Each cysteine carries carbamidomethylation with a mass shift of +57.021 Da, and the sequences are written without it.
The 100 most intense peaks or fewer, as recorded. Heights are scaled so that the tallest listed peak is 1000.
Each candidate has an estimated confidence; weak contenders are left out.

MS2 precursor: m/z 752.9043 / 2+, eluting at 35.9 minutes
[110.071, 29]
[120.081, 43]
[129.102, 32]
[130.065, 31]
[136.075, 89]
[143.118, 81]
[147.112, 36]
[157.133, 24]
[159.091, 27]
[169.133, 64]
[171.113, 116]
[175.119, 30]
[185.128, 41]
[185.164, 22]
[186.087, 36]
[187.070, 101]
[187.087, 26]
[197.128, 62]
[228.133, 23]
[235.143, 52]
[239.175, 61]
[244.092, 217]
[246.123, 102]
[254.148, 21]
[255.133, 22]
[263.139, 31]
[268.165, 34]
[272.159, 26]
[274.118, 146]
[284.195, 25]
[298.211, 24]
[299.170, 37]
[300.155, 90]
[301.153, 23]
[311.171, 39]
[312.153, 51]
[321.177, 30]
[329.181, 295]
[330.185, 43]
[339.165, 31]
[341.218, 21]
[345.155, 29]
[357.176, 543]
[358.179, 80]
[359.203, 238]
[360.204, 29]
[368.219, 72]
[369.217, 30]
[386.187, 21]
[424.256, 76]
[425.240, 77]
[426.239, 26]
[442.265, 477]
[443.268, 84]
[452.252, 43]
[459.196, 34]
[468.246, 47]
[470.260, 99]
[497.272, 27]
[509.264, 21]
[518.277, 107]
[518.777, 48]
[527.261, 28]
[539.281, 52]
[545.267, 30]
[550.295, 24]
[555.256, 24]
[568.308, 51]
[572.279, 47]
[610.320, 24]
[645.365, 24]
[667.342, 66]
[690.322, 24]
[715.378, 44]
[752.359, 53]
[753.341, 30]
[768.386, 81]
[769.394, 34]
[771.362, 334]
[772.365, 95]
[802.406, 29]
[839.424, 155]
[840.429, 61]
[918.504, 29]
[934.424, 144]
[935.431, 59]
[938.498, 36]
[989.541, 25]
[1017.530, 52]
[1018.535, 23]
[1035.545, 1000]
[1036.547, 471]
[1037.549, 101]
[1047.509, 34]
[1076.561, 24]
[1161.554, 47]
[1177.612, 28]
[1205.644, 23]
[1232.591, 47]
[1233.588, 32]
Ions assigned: 147.11 -> y1 +K, 321.18 -> y3 +SS, 468.25 -> y4 +F, 539.28 -> y5 +A, 610.32 -> y6 +A, 667.34 -> y7 +G, 768.39 -> y8 +T, 839.42 -> y9 +A, 938.50 -> y10 +V, 1035.55 -> y11 +P, 518.28 -> y11^2, 1205.64 -> y13 +GI, 171.11 -> b2 +IG, 300.16 -> b3 +E, 357.18 -> b4 +G, 470.26 -> b5 +I, 129.10 -> y1-H2O, 1017.53 -> y11-H2O, 339.17 -> b4-H2O, 452.25 -> b5-H2O, 143.12 -> a2, 272.16 -> a3, 329.18 -> a4, 442.27 -> a5, 169.13 -> internal PV-CO, 187.07 -> internal GE, 197.13 -> internal PV, 244.09 -> internal GEG, 268.17 -> internal GIP, 497.27 -> internal PVATGA, 120.08 -> Imm-F, 330.19 -> a4 iso1, 358.18 -> b4 iso1, 443.27 -> a5 iso1, 518.78 -> y11^2 iso1, 769.39 -> y8 iso1, 840.43 -> y9 iso1, 1018.54 -> y11-H2O iso1, 1036.55 -> y11 iso1, 1037.55 -> y11 iso2
Peptide call: IGEGIPVATGAAFSSK
Est. probability: 99%
Close rivals: nothing close
PTMs: none
Chemical formula: C67H109N17O22
Mass error: +0.5 ppm
Explained intensity: 63%
Peptide ends: one end was not made by the enzyme

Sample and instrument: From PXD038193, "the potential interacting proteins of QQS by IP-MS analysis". Material from Arabidopsis thaliana was analysed. Recorded for this sample: material: anthers; time: flower stage 12-15; genotype: wild type; extract: anti-FLAG immunoprecipitation. Enzyme used for proteolysis: trypsin. The measurements used LTQ as the mass spectrometer and HCD for fragmentation.